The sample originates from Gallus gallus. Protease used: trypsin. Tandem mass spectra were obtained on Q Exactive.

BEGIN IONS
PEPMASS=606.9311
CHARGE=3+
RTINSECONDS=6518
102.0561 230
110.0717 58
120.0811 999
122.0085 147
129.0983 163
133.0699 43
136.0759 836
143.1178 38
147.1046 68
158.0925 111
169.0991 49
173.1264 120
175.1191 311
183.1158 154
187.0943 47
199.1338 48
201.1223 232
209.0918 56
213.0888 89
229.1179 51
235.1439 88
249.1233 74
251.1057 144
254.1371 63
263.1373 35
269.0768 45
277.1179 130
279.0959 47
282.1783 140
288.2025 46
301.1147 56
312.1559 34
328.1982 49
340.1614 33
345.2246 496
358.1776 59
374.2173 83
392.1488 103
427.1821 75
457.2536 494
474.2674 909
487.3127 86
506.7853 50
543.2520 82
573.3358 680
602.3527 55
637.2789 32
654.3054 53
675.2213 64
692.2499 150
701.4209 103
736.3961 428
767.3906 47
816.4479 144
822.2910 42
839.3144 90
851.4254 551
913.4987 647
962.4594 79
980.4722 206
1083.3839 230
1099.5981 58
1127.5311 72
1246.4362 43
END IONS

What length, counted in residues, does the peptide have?
15 residues long.

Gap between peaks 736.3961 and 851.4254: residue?
Delta = 115.0293; match: aspartate (D) (residue mass 115.0269).

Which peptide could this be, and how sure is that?
NKDQGC(mmts)FEDYVEGLR
Confidence: 99%
Alternatives: n/a

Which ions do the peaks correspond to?
y1 +R = 175.1191, y2 +L = 288.2025, y3 +G = 345.2246, y4 +E = 474.2674, y5 +V = 573.3358, y6 +Y = 736.3961, y7 +D = 851.4254, y8 +E = 980.4722, y9 +F = 1127.5311, b5 = 543.2520, b6 +C(mmts) = 692.2499, b7 +F = 839.3144, b9 +ED = 1083.3839, y1-NH3 = 158.0925, y3-NH3 = 328.1982, y8-H2O = 962.4594, b3-H2O = 340.1614, b6-NH3 = 675.2213, b7-NH3 = 822.2910, int VE-CO = 201.1223, int VE = 229.1179, int YV-CO = 235.1439, int FE-CO = 249.1233, int YV = 263.1373, int FE = 277.1179, int DY = 279.0959, int DQG = 301.1147, immonium E = 102.0561, immonium F = 120.0811, immonium Y = 136.0759